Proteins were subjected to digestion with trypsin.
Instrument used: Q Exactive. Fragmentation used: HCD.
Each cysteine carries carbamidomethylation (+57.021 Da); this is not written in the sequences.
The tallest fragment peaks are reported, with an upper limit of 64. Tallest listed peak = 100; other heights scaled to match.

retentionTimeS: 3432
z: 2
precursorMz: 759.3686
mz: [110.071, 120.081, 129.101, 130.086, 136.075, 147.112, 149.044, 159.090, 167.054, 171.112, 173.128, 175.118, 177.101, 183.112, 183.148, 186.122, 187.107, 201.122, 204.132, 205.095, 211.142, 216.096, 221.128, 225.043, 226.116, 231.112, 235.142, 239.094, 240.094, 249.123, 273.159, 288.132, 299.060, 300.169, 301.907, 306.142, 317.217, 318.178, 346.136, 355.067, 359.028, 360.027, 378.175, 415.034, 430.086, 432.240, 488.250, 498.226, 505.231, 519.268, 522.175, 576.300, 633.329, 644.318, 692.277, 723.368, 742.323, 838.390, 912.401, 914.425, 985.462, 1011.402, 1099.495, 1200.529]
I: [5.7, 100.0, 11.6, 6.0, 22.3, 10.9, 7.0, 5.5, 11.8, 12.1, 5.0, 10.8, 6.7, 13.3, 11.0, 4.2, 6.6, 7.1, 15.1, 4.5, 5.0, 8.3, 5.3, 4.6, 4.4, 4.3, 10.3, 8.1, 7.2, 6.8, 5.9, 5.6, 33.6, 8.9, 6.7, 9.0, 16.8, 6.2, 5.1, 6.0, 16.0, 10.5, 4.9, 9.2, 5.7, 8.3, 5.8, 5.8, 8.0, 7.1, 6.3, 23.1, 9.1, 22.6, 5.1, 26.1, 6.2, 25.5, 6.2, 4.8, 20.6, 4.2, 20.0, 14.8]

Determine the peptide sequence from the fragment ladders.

With a charge of 2+, the precursor at m/z 759.3686 amounts to 1516.723 Da as a neutral molecule.

y series, read from the C-terminus, starting from water plus a proton (19.018):
y1 147.112: +128.094 = K
y2 204.132: +57.020 = G
y3 317.217: +113.085 = L/I
y4 432.240: +115.023 = D
y5 519.268: +87.028 = S
y6 576.300: +57.032 = G
y7 723.368: +147.068 = F
y8 838.390: +115.022 = D
y9 985.462: +147.072 = F
y10 1099.495: +114.033 = N
y11 1200.529: +101.034 = T
Step from the last y ion to MH+: 317.20 = a gap, not read here

With a proton (1.007) as the starting point, the b ladder from the N-terminus reads:
b2 171.112: +170.105 = a gap that may be A + V, or G + L/I (this step gives no order)
b3 318.178: +147.066 = F

From these steps alone: [gap 170.105]FTNFDFGSDLGK. Leu and Ile weigh the same, so both are written L.

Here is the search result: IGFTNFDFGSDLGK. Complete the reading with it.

170.105 Da is IG, whose residues add up to 170.106.
Peptide mass: 1516.720 Da (calculated).

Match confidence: 0.99
Fragment ions: y1 at 147.112 | y2 at 204.132 | y3 at 317.217 | y4 at 432.240 | y5 at 519.268 | y6 at 576.300 | y7 at 723.368 | y8 at 838.390 | y9 at 985.462 | y10 at 1099.495 | y11 at 1200.529 | b2 at 171.112 | b3 at 318.178 | y1-H2O at 129.101 | y1-NH3 at 130.086 | y2-H2O at 186.122 | y2-NH3 at 187.107 | b3-H2O at 300.169 | int. GF-CO at 177.101 | int. GF at 205.095 | int. TN at 216.096 | int. FT-CO at 221.128 | int. FT-H2O at 231.112 | int. FT at 249.123 | int. GFT-H2O at 288.132 | int. GFT at 306.142 | F immonium at 120.081